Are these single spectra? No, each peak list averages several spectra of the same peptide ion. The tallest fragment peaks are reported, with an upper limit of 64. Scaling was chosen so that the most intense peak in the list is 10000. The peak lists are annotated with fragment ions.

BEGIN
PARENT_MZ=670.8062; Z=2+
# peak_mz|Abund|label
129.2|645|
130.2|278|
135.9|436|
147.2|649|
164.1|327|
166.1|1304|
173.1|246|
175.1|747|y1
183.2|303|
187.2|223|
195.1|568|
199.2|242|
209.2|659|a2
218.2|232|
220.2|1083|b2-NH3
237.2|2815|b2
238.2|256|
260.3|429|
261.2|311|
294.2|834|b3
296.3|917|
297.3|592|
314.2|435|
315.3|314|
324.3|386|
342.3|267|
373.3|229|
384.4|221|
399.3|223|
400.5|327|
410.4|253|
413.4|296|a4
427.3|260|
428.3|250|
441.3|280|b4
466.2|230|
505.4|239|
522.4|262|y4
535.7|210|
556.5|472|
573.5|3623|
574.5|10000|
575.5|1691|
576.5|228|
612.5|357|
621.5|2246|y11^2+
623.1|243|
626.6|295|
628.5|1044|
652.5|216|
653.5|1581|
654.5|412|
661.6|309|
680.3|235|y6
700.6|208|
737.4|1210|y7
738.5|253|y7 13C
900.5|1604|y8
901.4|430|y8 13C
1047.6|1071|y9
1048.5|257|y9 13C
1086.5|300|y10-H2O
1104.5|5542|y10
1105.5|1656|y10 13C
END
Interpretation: VHGFYGASSMER (prob. 99%)
Elemental formula: C58H85N17O18S
Order taken from the database: A7-S8, S9-E11

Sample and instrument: Sampled organism(s): Zea mays. Peptide fragmentation: HCD. MS2 resolution: low (0.5 m/z tolerance).